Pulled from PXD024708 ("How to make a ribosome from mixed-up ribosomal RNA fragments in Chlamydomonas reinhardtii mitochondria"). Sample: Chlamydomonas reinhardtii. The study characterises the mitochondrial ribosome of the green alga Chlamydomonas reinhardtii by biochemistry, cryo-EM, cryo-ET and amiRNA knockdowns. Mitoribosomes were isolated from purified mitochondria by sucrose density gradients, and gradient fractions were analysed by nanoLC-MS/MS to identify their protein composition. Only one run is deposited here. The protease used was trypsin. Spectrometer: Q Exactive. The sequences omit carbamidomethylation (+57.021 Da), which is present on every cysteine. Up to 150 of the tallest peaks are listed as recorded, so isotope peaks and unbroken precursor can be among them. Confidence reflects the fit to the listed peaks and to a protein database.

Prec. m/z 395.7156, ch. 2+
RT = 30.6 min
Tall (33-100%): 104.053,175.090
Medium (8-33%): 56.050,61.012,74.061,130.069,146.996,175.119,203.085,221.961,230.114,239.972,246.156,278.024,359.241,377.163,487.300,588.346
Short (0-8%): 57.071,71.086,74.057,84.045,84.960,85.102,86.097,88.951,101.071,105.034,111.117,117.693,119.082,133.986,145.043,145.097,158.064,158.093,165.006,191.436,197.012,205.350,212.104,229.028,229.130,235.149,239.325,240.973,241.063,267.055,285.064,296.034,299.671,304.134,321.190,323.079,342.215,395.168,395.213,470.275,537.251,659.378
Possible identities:
1) MATQLAR (0.99)
Modified residues: none | Monoisotopic mass: 789.4167 Da | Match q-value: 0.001 | Protein: AAA+ ATPase domain-containing protein (CHLRE_13g568400v5, A0A2K3CZG9) | Protein positions: 593-599 | Observed mass: 789.417 Da | Order not shown by the fragments: none
Ions assigned: 74.061 is imm T; 84.045 is imm Q-NH3; 86.097 is imm L/I; 101.071 is imm Q; 104.053 is imm M; 158.093 is y1-NH3; 175.090 is a2; 175.119 is y1; 203.085 is b2; 212.104 is internal TQ-H2O; 229.130 is y2-NH3; 230.114 is internal TQ; 246.156 is y2; 304.134 is b3; 321.190 is y6-H2O++; 342.215 is y3-NH3; 359.241 is y3; 470.275 is y4-NH3; 487.300 is y4; 588.346 is y5; 659.378 is y6